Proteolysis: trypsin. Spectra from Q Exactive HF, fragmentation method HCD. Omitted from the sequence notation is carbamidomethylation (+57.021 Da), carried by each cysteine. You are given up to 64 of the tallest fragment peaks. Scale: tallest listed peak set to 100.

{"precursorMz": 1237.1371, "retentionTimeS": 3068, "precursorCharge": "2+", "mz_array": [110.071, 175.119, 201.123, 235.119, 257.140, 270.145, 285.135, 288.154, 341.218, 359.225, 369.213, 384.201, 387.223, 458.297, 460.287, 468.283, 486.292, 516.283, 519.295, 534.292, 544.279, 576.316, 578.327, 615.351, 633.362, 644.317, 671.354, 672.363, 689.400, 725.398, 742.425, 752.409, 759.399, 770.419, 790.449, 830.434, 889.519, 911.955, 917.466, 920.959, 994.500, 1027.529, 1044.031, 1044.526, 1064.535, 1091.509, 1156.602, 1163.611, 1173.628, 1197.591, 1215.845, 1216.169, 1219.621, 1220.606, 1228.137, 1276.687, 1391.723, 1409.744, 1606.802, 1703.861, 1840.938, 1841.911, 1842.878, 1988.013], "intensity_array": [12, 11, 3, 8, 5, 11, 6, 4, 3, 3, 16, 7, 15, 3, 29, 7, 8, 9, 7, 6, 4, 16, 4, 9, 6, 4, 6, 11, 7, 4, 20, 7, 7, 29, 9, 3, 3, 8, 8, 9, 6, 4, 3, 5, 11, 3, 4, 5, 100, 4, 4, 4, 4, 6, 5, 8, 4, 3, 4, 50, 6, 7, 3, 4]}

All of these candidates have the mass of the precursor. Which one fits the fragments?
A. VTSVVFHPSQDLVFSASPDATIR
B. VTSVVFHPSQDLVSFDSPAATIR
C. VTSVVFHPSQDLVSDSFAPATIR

A (VTSVVFHPSQDLVFSASPDATIR).

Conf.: 0.99
Ion assignments: {"y1": 175.12, "y4": 460.29, "y6": 672.36, "y7": 759.40, "y8": 830.43, "y9": 917.47, "y10": 1064.54, "y11": 1163.61, "y12": 1276.69, "y13": 1391.72, "y15": 1606.80, "y16": 1703.86, "y17": 1840.94, "y17²⁺": 920.96, "y18": 1988.01, "y18²⁺": 994.50, "y19²⁺": 1044.03, "b2": 201.12, "b3": 288.15, "b4": 387.22, "b5": 486.29, "b6": 633.36, "b7": 770.42, "b11": 1197.59, "b13": 1409.74, "y17-H2O²⁺": 911.96, "b3-H2O": 270.15, "b4-H2O": 369.21, "b5-H2O": 468.28, "b6-H2O": 615.35, "b7-H2O": 752.41, "a5": 458.30, "a7": 742.43, "parent-H2O²⁺": 1228.14, "int HP": 235.12, "int FH-CO": 257.14, "int FH": 285.14, "int VFH": 384.20, "imm(H)": 110.07, "y19²⁺ isotope": 1044.53}